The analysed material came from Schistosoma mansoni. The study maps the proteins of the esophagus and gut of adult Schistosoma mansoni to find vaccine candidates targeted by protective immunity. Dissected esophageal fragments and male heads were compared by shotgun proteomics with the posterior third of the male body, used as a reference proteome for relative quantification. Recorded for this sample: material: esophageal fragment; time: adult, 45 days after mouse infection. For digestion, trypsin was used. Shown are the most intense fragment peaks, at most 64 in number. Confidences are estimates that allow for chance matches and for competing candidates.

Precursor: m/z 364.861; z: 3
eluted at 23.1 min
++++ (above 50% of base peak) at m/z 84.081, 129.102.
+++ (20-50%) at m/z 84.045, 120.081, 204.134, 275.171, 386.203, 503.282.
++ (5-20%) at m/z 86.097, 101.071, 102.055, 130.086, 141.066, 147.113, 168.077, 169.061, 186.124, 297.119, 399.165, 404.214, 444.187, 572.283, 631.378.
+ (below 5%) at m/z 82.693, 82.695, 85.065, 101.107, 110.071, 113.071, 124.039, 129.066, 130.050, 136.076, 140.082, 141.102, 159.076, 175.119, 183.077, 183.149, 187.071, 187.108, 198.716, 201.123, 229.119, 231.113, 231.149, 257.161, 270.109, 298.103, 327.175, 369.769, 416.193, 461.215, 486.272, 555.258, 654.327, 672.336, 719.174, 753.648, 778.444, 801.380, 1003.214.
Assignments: 147.11 y1 +K, 204.13 y2 +G, 275.17 y3 +A, 404.21 y4 +E, 503.28 y5 +V, 631.38 y6 +K, 778.44 y7 +F, 129.10 y1-H2O, 130.09 y1-NH3, 186.12 y2-H2O, 187.11 y2-NH3, 257.16 y3-H2O, 386.20 y4-H2O, 168.08 b2-H2O, 169.06 b2-NH3, 297.12 b3-H2O, 298.10 b3-NH3, 444.19 b4-H2O, 572.28 b5-H2O, 672.34 b6-NH3, 801.38 b7-NH3, 101.07 a1, 129.07 AG internal, 159.08 GE-CO internal, 187.07 GE internal, 201.12 VE-CO internal, 229.12 VE internal, 84.05 immonium E-H2O, 84.08 immonium K-NH3, 101.11 immonium K, 102.06 immonium E, 120.08 immonium F
Rank 1: QGEFKVEAGK
Confidence in the match: 99%
Modifications: none; Molecular formula: C48H77N13O16; Calculated mass: 1091.5611 Da; Precursor neutral mass: 1091.561 Da; Order taken from the database: Q1-E3